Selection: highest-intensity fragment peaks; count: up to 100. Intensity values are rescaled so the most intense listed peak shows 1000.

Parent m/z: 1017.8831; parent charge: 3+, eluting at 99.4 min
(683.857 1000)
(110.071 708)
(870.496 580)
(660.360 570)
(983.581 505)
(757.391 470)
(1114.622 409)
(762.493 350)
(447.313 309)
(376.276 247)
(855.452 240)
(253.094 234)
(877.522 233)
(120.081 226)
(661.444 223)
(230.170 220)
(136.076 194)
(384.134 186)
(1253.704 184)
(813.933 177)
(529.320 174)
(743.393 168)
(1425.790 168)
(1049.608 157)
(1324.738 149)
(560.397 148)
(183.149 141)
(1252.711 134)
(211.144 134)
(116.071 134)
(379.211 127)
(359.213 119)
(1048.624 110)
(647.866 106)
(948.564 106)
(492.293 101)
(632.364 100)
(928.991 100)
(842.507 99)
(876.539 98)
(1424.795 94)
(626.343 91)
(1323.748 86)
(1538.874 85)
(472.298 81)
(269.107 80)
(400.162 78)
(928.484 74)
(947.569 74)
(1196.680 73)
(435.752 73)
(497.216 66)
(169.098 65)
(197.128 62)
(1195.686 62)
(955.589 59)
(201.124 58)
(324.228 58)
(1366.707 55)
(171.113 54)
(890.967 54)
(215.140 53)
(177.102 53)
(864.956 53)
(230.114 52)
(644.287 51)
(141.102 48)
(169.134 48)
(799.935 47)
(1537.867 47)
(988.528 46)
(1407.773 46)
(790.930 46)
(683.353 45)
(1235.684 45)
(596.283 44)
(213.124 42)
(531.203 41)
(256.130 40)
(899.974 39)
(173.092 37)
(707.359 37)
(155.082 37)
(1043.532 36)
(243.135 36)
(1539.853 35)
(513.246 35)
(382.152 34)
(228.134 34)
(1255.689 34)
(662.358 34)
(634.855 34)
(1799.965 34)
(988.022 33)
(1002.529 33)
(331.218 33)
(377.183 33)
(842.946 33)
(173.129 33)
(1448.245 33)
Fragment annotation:
  110.071 imm H
  120.081 imm F
  155.082 internal TA-H2O
  171.113 internal LG
  173.092 internal TA
  183.149 internal PI-CO
  197.128 internal LT-H2O
  211.144 internal PI
  215.140 internal LT
  230.114 internal TAG
  230.170 intact tag
  253.094 internal HD
  269.107 internal MH
  324.228 internal PII
  359.213 b(1)
  376.276 y(1)
  377.183 internal TAGF
  384.134 internal MHD
  400.162 internal HDF
  447.313 y(2)
  472.298 b(2)
  497.216 internal IMHD
  513.246 internal HDFL
  529.320 b(3)
  531.203 internal MHDF
  560.397 y(3)
  626.343 b(9)++
  632.364 a(4)
  660.360 b(4)
  661.444 y(4)
  683.857 b(10)++
  707.359 internal PIIMHD
  762.493 y(5)
  813.933 b(12)++
  842.507 a(6)
  855.452 b(13)-H2O++
  870.496 b(6)
  877.522 y(6)
  890.967 b(14)-H2O++
  899.974 b(14)++
  928.484 b(15)++
  928.991 b(15)++ isotope
  948.564 y(7)
  955.589 a(7)
  983.581 b(7)
  1043.532 b(17)-H2O++
  1049.608 y(8)
  1114.622 b(8)
  1196.680 y(9)
  1235.684 y(10)-H2O
  1253.704 y(10)
  1324.738 y(11)
  1366.707 b(10)
  1407.773 y(12)-H2O
  1425.790 y(12)
  1538.874 y(13)
  1539.853 y(13) isotope
Candidate: [TMT6plex]-ELGMPIIMHDFLTAGFTAN[Deamidated]TTLAK[TMT6plex]
P(correct): 0.95
Close rivals: none in contention
Modifications: a TMT 6/10/11-plex tag on the N-terminus, deamidation on N19 and a TMT 6/10/11-plex tag on K24
Theoretical neutral mass: 3050.6226 Da
Error: +1.6 ppm
Explained intensity: 75%
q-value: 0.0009
Observed mass: 3050.627 Da
Order taken from the database: P5-I6

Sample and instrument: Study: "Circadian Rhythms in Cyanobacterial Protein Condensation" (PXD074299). Organism(s): Synechococcus elongatus PCC 7942 = FACHB-805. The sample: strain: PCC 7942; time: dawn; extract: insoluble pellet fraction. Proteins were cut into peptides with trypsin. Acquired on Orbitrap Fusion Lumos with HCD.